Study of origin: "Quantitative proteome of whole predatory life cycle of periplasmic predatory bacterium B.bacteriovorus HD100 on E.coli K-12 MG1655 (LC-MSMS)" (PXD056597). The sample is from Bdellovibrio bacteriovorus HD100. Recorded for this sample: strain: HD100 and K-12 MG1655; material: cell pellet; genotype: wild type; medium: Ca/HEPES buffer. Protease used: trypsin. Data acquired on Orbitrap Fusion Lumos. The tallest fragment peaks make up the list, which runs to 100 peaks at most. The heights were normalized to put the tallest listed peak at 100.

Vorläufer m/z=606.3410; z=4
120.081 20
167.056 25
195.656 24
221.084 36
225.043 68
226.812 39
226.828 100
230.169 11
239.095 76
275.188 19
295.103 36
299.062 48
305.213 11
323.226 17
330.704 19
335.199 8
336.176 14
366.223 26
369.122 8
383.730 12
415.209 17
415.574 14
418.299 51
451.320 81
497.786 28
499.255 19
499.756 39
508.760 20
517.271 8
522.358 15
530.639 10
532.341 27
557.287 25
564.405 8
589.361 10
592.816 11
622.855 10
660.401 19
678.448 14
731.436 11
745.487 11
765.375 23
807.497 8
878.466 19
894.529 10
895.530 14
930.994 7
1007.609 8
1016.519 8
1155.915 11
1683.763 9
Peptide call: (tmtpro)-INQAADDAAGLAISENLK(tmtpro) (99%)
Calculated mass: 2421.3360 Da
Precursor mass error: -0.5 ppm
Cleavages seen: 10 of 17
Order not fixed by the main ion series: A5-A12
Interpreted peaks: 305.21 -> tag ion, 418.30 -> b1, 451.32 -> y1, 532.34 -> b2, 564.41 -> y2, 660.40 -> b3, 678.45 -> y3, 731.44 -> b4, 807.50 -> y4, 894.53 -> y5, 1007.61 -> y6